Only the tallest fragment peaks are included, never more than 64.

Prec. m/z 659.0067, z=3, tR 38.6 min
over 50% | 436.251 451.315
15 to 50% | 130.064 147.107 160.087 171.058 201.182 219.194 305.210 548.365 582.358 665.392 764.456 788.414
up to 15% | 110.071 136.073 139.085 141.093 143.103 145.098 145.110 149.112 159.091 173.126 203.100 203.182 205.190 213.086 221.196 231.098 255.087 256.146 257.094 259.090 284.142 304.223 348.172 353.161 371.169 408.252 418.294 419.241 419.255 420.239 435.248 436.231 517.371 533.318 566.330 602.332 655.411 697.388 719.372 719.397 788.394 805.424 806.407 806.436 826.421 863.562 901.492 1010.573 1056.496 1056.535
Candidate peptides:
* (+304.21)-MPWSITEEDMK(+304.21), secure
Mods: an iTRAQ 8-plex tag on the N-terminus and an iTRAQ 8-plex tag on K11
Chemical formula: C73[13C]14H139N19[15N]2O26S2
Mass error: -3.5 ppm
Share of listed intensity explained: 38%
Backbone bonds with an ion: 8 of 10
Species: Mus musculus
Observed mass: 1973.998 Da
Order not shown by the fragments: P2-W3, T6-E7
What each peak is: 451.315 -> y1; 582.358 -> y2; 697.388 -> y3; 826.421 -> y4; 1056.535 -> y6; 436.251 -> b1; 719.397 -> b3; 806.407 -> b4; 788.414 -> b4-H2O; 901.492 -> b5-H2O; 408.252 -> a1; 353.161 -> internal-PWS-H2O; 371.169 -> internal-PWS; 159.091 -> immonium W; 305.210 -> whole tag

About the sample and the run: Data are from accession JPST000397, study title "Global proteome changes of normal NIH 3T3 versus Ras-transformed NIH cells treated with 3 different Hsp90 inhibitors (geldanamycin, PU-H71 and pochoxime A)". Sample: Mus musculus. Sample conditions: material: cultured fibroblast cells; time: 24 h treatment; medium: DMEM with 10% fetal bovine serum; mixed in run: normal NIH-3T3 and Ras-transformed NIH-3T3 cells treated with vehicle (DMSO), geldanamycin, PU-H71 or pochoxime A. Peptides were produced with trypsin as the protease. Which instrument? TripleTOF 5600.